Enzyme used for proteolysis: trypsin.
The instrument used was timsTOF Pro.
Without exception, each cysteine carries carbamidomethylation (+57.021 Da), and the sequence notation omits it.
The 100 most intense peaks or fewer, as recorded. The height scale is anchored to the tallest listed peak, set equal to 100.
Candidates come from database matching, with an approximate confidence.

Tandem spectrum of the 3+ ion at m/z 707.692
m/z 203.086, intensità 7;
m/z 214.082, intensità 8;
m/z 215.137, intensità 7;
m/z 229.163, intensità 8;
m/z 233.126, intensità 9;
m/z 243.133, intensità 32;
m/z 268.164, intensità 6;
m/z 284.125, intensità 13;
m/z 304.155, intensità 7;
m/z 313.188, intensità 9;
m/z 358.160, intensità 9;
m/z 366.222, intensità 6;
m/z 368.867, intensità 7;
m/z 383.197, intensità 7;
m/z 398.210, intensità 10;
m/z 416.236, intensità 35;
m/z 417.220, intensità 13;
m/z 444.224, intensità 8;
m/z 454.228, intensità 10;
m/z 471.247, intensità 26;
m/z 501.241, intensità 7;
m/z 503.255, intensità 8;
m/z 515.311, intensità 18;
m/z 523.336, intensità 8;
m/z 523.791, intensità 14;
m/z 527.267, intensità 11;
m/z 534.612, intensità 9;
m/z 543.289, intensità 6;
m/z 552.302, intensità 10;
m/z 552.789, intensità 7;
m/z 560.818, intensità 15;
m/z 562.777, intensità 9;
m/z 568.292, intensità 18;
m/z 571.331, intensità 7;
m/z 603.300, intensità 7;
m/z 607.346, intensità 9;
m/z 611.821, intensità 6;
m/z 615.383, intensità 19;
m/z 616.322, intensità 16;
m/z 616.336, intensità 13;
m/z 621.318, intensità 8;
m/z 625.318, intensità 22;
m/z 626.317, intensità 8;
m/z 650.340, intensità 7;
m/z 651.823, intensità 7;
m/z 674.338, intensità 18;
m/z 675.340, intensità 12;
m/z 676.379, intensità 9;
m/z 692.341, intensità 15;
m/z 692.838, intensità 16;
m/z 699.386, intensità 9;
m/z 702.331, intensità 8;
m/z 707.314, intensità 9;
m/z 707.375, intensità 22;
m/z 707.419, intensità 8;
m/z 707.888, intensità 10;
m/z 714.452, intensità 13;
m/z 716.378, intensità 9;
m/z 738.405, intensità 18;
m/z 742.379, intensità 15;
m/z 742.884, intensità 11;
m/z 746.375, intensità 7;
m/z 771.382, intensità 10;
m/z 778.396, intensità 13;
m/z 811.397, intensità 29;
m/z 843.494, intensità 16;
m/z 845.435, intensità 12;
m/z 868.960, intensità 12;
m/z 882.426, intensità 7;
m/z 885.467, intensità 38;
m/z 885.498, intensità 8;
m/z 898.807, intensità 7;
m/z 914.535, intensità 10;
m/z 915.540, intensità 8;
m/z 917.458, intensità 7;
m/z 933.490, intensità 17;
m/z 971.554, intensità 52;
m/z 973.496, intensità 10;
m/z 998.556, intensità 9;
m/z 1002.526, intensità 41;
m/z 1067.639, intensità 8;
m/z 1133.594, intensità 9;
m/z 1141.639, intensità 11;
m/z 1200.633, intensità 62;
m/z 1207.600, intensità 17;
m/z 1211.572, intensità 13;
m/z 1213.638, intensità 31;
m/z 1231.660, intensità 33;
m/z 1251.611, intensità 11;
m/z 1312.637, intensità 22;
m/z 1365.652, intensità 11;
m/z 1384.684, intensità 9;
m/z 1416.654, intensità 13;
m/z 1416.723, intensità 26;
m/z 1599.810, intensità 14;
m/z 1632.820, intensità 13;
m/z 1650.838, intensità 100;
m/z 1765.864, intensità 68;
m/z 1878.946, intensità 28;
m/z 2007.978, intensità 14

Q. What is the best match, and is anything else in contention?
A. LEIDPAVATSELAHAWQNR (confidence 99%)

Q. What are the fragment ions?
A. a2 at 215.137 | b2 at 243.133 | int. PAV at 268.164 | int. DPA at 284.125 | int. EID at 358.160 | y3 at 417.220 | b4 at 471.247 | y9^2 at 562.777 | b5 at 568.292 | y4 at 603.300 | b6-H2O at 621.318 | y5 at 674.338 | y5 13C at 675.340 | y12^2 at 692.341 | y12^2 13C at 692.838 | b7 at 738.405 | y6 at 811.397 | y7 at 882.426 | y10 at 1211.572 | y11 at 1312.637 | y12-H2O at 1365.652 | y15-H2O at 1632.820 | y15 at 1650.838 | y16 at 1765.864 | y17 at 1878.946 | y18 at 2007.978
Looks chimeric with: MAAGLGAEVVVLER, charge 2, m/z 707.89; its peaks: b2 at 203.086 | b5 at 444.224 | y5 at 615.383 | y6 at 714.452 | y7 at 843.494 | y8 at 914.535 | y9 at 971.554